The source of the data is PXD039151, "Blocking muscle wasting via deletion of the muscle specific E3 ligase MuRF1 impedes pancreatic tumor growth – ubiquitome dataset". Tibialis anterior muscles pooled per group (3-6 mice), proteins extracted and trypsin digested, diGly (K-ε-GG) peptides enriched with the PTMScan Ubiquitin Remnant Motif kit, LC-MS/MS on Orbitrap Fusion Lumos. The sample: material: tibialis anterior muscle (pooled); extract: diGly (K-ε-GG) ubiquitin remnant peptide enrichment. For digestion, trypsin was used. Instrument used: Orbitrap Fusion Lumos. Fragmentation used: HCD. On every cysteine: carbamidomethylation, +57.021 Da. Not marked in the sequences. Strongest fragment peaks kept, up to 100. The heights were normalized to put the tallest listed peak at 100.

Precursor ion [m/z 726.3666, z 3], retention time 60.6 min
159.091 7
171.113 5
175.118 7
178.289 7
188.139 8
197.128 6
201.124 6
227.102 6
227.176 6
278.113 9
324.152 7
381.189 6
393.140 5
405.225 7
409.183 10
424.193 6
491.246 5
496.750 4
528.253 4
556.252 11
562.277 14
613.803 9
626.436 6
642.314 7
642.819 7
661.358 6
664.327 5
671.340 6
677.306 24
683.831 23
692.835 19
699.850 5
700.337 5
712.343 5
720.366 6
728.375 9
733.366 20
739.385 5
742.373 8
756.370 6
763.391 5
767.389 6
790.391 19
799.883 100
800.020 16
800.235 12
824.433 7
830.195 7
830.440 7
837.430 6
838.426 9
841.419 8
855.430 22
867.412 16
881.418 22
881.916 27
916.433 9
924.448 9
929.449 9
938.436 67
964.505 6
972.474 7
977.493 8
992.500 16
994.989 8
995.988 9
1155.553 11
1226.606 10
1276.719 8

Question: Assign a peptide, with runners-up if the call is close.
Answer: AEAHFSLVHYAGTVDYNIIG (very likely)

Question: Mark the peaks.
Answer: 171.113 (y2-H2O) | 201.124 (internal-SL) | 227.176 (internal-II) | 278.113 (internal-YN) | 381.189 (a4) | 393.140 (internal-DYN) | 409.183 (b4) | 496.750 (b9++) | 556.252 (b5) | 613.803 (b11++) | 642.314 (b12++) | 642.819 (b12++ M+1) | 677.306 (y6-NH3) | 683.831 (b13-H2O++) | 692.835 (b13++) | 720.366 (p-H2O+++) | 728.375 (a7) | 733.366 (b14-H2O++) | 742.373 (b14++) | 756.370 (b7) | 799.883 (b15++) | 837.430 (b8-H2O) | 855.430 (b8) | 881.418 (b16++) | 881.916 (b16++ M+1) | 929.449 (b17-H2O++) | 938.436 (b17++) | 964.505 (a9) | 992.500 (b9) | 994.989 (b18++) | 1155.553 (b10) | 1226.606 (b11)

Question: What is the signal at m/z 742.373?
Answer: The ion b14++ gives the peak at m/z 742.373; it corresponds to the first 14 residues (AEAHFSLVHYAGTV), charge 2+.

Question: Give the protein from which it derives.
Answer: Myosin-4 (Myh4, Q5SX39), residues 576 to 595.

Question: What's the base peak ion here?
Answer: m/z 799.883 is b15++: the first 15 residues (AEAHFSLVHYAGTVD), charge 2+.